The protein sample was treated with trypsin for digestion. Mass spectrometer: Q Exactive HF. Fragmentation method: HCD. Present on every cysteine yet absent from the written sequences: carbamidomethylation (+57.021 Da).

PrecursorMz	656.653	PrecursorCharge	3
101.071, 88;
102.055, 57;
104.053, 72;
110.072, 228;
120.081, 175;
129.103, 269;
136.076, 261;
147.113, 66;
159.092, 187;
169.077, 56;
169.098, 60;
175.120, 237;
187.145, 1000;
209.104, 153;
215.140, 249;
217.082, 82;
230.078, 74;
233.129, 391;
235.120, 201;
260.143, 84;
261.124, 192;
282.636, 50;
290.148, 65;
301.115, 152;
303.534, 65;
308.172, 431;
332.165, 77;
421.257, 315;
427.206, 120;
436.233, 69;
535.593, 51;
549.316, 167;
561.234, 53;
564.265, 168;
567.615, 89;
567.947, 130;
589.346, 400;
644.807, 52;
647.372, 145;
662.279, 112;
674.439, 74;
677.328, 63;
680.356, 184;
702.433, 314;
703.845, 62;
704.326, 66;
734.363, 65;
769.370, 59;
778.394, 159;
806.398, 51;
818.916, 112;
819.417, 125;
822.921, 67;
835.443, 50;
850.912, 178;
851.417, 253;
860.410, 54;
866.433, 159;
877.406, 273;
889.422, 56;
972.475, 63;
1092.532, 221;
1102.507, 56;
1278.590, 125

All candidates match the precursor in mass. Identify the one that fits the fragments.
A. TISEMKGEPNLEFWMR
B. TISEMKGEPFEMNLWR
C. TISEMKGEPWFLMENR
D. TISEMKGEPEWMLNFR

Answer: D

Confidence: 99%
Fragment matches:
  175.120 y1
  436.233 y3
  549.316 y4
  680.356 y5
  866.433 y6
  1092.532 y8
  1278.590 y10
  703.845 y11(2+)
  769.370 y12(2+)
  877.406 y14(2+)
  215.140 b2
  1102.507 b10
  332.165 y5-NH3(2+)
  187.145 a2
  102.055 immonium E
  104.053 immonium M
  120.081 immonium F
  159.092 immonium W